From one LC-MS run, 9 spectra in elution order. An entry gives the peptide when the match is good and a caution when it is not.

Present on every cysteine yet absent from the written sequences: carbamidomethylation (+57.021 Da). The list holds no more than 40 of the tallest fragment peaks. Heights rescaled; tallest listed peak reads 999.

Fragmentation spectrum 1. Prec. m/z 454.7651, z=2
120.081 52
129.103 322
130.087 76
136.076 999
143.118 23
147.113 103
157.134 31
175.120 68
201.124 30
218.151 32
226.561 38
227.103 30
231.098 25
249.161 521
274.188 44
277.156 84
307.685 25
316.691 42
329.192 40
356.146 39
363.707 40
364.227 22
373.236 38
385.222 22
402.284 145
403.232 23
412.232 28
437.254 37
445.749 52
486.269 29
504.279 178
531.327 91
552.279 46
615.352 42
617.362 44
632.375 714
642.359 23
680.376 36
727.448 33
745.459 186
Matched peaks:
ion	m/z
y(1)	147.113
y(3)	402.284
y(4)	531.327
y(5)	632.375
y(5)++	316.691
y(6)	745.459
y(6)++	373.236
b(2)	277.156
y(1)-H2O	129.103
y(1)-NH3	130.087
y(5)-NH3	615.352
y(5)-H2O++	307.685
y(6)-H2O	727.448
y(6)-H2O++	364.227
a(2)	249.161
internal TE	231.098
internal EVR	385.222
internal TEVR	486.269
immonium Y	136.076
Likeliest peptide: YLTEVRK
ID confidence: fairly confident
Chemical formula: C41H69N11O12 | Order not fixed by the main ion series: V5-R6

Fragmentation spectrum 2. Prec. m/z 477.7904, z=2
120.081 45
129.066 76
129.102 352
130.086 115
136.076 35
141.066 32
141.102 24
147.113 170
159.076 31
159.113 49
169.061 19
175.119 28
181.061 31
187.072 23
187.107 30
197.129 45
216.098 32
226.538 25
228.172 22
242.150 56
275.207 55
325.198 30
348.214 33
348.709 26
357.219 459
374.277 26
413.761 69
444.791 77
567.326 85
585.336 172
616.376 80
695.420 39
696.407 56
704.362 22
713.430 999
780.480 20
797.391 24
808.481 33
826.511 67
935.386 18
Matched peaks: no ion series assigned
Likeliest peptide: unknown

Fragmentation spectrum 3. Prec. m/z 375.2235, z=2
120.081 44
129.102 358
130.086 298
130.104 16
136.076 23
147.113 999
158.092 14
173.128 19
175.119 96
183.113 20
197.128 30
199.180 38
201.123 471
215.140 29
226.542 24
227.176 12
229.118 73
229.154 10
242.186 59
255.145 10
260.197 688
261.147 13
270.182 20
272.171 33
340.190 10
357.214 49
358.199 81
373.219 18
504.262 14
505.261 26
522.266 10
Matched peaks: no ion series assigned
Likeliest peptide: no peptide assigned

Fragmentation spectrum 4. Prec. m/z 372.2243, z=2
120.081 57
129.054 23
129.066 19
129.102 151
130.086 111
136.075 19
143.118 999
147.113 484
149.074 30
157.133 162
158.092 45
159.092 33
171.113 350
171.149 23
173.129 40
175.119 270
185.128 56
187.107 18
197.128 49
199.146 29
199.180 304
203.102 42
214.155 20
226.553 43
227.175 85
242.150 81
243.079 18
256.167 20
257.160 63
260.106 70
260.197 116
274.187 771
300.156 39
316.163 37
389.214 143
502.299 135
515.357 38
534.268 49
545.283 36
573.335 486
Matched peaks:
ion	m/z
y(1)	175.119
y(2)	274.187
y(3)	389.214
y(4)	502.299
y(5)	573.335
b(2)	171.113
b(3)	242.150
y(1)-NH3	158.092
y(2)-NH3	257.160
a(2)	143.118
a(3)	214.155
internal LA-CO	157.133
internal LA	185.128
internal ALD	300.156
Likeliest peptide: GLALDVR
ID confidence: fairly confident
Chemical formula: C32H58N10O10 | Order not fixed by the main ion series: G1-L2

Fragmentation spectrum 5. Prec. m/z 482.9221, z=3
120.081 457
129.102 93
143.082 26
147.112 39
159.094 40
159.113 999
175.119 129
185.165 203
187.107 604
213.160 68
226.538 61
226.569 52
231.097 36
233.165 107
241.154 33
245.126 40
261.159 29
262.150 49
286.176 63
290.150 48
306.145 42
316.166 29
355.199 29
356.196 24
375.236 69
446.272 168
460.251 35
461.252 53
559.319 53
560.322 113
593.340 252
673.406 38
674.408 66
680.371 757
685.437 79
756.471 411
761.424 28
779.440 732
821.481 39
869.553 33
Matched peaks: no ion series assigned
Likeliest peptide: no reliable match
Part of the spectrum fits: SVVSFAISR [z=2] - y(1) 175.119, b(2) 187.107, y(2) 262.150, b(3) 286.176, y(3) 375.236, y(4) 446.272, y(5) 593.340, y(6) 680.371, y(7) 779.440

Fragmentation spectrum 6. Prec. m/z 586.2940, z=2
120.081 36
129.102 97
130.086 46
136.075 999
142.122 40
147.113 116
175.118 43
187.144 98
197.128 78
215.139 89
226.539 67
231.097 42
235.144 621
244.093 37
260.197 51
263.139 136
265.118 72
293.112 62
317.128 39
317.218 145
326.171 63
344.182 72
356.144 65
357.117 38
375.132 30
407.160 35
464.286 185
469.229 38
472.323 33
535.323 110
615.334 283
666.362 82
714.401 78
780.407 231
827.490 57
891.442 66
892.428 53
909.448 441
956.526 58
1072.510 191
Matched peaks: no ion series assigned
Likeliest peptide: none found
Part of the spectrum fits: LTELVPEELK [z=2] - y(1) 147.113, b(2) 215.139, y(2) 260.197, b(3) 344.182, y(5) 615.334, y(6) 714.401, y(7) 827.490, y(8) 956.526

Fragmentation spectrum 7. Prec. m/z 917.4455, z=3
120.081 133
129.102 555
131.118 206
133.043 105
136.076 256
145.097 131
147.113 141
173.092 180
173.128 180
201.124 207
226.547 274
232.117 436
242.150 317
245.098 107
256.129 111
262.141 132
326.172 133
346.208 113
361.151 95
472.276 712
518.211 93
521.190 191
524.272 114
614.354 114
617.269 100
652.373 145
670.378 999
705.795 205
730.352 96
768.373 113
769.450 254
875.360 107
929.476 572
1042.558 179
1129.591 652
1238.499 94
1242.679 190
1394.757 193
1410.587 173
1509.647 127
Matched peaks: no ion series assigned
Likeliest peptide: no reliable match
Part of the spectrum fits: ATTDFDELKNCDVISICVPTPLDK [z=3] - y(1) 147.113, b(2) 173.092, y(2) 262.141, y(4) 472.276, y(6) 670.378, y(7) 769.450, y(8) 929.476, y(9) 1042.558, y(10) 1129.591, y(11) 1242.679, b(12) 1410.587, b(13) 1509.647

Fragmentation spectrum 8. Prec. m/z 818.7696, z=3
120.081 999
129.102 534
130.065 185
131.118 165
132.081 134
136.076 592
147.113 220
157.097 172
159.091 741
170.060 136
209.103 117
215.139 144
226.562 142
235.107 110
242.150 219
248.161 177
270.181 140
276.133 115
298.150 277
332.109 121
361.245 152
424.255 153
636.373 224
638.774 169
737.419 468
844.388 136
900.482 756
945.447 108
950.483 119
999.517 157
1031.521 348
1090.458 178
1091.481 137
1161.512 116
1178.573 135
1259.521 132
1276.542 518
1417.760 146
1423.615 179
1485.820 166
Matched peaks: no ion series assigned
Likeliest peptide: unidentified
Part of the spectrum fits: WSDGREITSEDFMYTFQLTK [z=3] - y(1) 147.113, y(2) 248.161, y(3) 361.245, y(5) 636.373, y(6) 737.419, y(7) 900.482, b(8) 945.447, y(8) 1031.521, b(10) 1161.512, b(11) 1276.542, b(12) 1423.615

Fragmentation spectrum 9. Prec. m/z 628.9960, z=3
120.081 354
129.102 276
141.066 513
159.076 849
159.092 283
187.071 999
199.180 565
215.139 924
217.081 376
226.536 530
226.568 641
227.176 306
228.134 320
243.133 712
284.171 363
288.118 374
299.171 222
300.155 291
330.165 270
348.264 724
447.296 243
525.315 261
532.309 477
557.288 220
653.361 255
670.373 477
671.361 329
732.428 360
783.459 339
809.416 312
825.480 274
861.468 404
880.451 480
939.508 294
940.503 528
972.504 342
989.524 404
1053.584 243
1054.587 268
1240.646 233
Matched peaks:
ion	m/z
y(5)	653.361
b(3)	299.171
b(6)	671.361
immonium F	120.081
immonium W	159.092
Likeliest peptide: QGIPQFFEVWLHDLR
ID confidence: doubtful
Could also be: YWVQVKEESTFELVK - doubtful

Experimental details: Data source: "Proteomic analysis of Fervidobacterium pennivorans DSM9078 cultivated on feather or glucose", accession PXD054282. Species: Fervidobacterium pennivorans DSM 9078. Cleaved with trypsin. Instrument | Orbitrap Exploris 480.